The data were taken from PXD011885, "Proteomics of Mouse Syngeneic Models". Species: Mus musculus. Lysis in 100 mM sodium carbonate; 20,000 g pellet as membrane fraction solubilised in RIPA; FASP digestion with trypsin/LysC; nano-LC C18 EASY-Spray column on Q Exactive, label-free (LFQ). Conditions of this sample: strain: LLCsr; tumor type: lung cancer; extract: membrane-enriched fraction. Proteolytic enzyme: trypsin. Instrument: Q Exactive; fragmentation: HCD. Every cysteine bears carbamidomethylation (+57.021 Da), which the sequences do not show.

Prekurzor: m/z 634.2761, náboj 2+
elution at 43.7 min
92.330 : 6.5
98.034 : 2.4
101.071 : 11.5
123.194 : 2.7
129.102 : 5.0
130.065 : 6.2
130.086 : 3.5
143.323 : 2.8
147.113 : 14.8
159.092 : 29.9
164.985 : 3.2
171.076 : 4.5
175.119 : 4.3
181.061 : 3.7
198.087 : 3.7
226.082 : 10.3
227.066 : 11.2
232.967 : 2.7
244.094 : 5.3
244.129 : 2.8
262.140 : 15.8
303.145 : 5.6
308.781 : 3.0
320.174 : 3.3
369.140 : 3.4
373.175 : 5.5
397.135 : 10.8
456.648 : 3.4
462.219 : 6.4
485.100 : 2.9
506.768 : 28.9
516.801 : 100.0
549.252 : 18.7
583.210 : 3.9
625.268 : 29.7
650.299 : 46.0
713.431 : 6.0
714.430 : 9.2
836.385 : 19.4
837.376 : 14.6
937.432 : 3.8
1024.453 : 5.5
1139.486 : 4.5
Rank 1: QDSTWTSAEDK (99%)
Modifications: none; Monoisotopic mass: 1266.5364 Da; Error: +1.0 ppm; Cleavages seen: 9 of 10; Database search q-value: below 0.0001; Protein match: Complement component receptor 1-like protein (Cr1l, Q64735); Protein positions: 130-140; Stretches of unproven order: A8-E9
Ions assigned: 101.071 [a(1)], 129.102 [y(1)-H2O], 130.086 [y(1)-NH3], 147.113 [y(1)], 159.092 [Imm-W], 226.082 [b(2)-H2O], 227.066 [b(2)-NH3], 244.094 [b(2)], 244.129 [y(2)-H2O], 262.140 [y(2)], 373.175 [y(3)-H2O], 462.219 [y(4)], 549.252 [y(5)], 625.268 [precursor-H2O 2+], 650.299 [y(6)], 836.385 [y(7)], 937.432 [y(8)], 1024.453 [y(9)], 1139.486 [y(10)]